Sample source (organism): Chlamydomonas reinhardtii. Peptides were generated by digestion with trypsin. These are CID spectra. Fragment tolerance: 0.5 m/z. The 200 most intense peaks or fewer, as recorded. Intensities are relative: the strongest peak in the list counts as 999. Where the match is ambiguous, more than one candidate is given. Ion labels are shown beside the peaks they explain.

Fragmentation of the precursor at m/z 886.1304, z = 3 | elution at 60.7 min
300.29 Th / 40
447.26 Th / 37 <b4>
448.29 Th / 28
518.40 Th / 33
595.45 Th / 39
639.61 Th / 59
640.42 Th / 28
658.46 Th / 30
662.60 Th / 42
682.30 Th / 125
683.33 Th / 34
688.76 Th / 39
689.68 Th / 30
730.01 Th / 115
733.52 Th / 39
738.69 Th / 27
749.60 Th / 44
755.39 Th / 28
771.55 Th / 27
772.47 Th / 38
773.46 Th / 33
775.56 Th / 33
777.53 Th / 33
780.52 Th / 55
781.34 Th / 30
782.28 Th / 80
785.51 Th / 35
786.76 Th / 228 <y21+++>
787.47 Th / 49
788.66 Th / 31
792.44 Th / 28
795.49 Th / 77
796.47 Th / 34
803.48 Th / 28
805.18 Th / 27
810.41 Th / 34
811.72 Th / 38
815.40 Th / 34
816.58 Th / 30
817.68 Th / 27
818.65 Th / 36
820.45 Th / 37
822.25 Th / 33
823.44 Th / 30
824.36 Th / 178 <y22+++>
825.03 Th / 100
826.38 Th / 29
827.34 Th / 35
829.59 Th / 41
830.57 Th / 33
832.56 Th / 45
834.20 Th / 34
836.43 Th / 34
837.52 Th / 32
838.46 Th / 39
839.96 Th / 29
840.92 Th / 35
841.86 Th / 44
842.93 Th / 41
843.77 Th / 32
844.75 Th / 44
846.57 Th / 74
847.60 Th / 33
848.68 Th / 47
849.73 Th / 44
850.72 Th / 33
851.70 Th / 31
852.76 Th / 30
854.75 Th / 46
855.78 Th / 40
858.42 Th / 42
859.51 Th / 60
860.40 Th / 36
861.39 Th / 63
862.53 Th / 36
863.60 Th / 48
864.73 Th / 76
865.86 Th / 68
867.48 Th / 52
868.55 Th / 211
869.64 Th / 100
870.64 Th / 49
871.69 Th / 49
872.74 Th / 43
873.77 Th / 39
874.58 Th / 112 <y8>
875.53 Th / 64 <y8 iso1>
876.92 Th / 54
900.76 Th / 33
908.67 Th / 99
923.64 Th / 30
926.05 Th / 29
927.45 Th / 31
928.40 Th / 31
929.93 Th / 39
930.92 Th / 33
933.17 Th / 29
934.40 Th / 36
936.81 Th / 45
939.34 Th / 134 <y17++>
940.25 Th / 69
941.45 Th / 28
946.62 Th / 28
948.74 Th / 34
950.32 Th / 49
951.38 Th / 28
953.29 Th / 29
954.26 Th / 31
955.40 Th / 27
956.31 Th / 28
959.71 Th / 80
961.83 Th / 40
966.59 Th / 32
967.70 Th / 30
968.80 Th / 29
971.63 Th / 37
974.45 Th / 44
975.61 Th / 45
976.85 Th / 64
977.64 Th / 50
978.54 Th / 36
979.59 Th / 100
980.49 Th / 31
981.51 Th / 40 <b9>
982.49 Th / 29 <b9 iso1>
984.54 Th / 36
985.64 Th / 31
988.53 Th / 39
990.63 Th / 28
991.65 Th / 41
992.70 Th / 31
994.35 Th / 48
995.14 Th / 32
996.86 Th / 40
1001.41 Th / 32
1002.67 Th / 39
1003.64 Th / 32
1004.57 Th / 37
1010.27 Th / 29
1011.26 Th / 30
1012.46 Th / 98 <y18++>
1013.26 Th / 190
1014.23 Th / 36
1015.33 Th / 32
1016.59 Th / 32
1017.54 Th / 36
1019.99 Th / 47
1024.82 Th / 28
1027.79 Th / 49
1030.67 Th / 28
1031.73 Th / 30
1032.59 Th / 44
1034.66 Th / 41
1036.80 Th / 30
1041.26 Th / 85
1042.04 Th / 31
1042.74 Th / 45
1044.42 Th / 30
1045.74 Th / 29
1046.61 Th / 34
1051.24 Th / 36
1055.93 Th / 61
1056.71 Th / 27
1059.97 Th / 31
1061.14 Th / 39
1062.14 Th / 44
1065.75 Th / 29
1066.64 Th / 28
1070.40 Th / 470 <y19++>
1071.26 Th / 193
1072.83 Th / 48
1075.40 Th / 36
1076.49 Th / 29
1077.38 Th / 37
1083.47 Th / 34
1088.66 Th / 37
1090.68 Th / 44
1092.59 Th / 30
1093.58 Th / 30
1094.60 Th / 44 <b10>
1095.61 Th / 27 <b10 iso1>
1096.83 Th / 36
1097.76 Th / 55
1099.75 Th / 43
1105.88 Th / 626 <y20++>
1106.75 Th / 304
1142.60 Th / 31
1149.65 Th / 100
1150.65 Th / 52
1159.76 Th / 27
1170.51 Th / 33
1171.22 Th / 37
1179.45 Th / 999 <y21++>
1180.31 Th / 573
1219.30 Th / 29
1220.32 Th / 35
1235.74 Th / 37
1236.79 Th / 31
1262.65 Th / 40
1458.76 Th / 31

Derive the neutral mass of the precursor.
It comes to 2655.369 Da, via (m/z − 1.00728) × 3.

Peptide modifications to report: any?
Nope.

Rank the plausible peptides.
1) DAIFADFNSLSVVFQKPAAAFIER (99%)